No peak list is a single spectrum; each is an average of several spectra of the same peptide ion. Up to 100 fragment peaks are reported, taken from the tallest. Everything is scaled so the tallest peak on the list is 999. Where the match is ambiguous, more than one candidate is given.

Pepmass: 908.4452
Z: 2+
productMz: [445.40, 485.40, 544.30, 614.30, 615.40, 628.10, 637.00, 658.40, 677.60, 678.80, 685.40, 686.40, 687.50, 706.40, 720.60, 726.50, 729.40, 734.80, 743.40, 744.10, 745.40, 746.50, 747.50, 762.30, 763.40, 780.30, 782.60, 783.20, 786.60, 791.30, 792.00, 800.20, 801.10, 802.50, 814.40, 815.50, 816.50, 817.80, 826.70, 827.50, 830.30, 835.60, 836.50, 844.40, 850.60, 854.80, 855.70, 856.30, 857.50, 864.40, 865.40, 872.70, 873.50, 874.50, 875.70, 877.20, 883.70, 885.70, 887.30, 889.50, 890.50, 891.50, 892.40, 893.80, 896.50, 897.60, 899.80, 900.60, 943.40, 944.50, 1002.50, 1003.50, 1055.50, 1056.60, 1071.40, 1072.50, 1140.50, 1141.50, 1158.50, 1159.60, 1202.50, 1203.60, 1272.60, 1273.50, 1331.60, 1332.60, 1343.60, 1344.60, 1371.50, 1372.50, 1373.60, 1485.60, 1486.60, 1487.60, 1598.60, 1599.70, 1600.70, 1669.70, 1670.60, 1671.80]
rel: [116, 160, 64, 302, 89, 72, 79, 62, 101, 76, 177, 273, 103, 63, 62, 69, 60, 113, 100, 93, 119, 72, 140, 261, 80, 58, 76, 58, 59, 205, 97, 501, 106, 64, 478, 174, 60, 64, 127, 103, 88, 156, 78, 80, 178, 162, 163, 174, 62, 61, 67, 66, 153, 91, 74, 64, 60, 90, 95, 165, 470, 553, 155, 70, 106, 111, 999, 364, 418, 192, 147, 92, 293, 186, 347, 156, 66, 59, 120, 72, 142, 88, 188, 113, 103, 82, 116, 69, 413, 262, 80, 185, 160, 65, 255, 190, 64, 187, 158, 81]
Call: RQAEEAEEQSNVNLAK
Confidence: 0.99
Runners-up: none close
PTMs: none
Elemental formula: C73H122N24O30
Explained intensity: 51%
Bonds covered: 13 of 15
Labelled peaks:
mz,ion
445.40,y_4
544.30,y_5
658.40,y_6
745.40,y_7
873.50,y_8
1002.50,y_9
1202.50,y_11
1331.60,y_12
830.30,y_15++
485.40,b_4
614.30,b_5
685.40,b_6
814.40,b_7
943.40,b_8
1071.40,b_9
1158.50,b_10
1272.60,b_11
1371.50,b_12
1485.60,b_13
1598.60,b_14
800.20,b_14++
1669.70,b_15
1140.50,b_10-H2O
899.80,precursor-H2O++
615.40,b_5 isotope
746.50,y_7 isotope
815.50,b_7 isotope
874.50,y_8 isotope
944.50,b_8 isotope
1003.50,y_9 isotope
1072.50,b_9 isotope
1159.60,b_10 isotope
1203.60,y_11 isotope
1273.50,b_11 isotope
1332.60,y_12 isotope
1372.50,b_12 isotope
1486.60,b_13 isotope
1599.70,b_14 isotope
1670.60,b_15 isotope

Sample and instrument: The sample analysed here came from Rattus norvegicus. Method used for fragmentation: CID. Fragment m/z values are accurate only to about 0.5.